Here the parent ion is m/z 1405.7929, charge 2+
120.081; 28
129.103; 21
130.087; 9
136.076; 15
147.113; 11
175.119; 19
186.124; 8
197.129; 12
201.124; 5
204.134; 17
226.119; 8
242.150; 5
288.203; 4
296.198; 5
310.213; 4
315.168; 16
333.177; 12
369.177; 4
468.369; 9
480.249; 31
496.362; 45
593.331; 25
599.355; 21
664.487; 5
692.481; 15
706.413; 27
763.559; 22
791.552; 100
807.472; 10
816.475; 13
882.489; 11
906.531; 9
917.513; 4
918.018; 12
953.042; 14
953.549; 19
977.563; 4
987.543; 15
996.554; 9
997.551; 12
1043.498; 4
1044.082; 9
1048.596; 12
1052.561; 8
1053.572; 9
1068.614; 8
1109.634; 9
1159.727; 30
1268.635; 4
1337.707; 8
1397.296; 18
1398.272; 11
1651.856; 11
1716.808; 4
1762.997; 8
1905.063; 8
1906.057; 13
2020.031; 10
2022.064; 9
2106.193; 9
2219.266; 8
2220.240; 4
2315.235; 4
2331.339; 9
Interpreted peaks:
mz,ion
120.08,F immonium
129.10,y1-H2O
130.09,y1-NH3
147.11,y1
186.12,y2-H2O
197.13,internal PV
201.12,internal SL
204.13,y2
296.20,internal PVV
310.21,internal IPV
315.17,y3-H2O
333.18,y3
369.18,internal PGVD
468.37,a4
480.25,y4
496.36,b4
593.33,y5
664.49,a6
692.48,b6
706.41,y6
763.56,a7
791.55,b7
807.47,b16-H2O²⁺
816.48,b16²⁺
906.53,y8
917.51,b18²⁺
953.04,b19²⁺
953.55,b19²⁺+i
977.56,y9
987.54,b20-H2O²⁺
996.55,b20²⁺
1044.08,b21-H2O²⁺
1048.60,y10
1109.63,b22²⁺
1159.73,b11
1337.71,y13
1397.30,precursor-NH3²⁺
1651.86,y16
1763.00,b17
1905.06,b19
1906.06,b19+i
2020.03,y20
2315.24,y23
2331.34,b23
Matches:
1. RLLIPVVPGVDSLNSAMAASILLFEGK, 0.99
Precursor error: -2.2 ppm; Explained intensity: 78%; Taxon: Homo sapiens; Precursor neutral mass: 2809.571 Da

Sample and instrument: The sample analysed here came from Homo sapiens. The digestion used trypsin. Frag. method: HCD.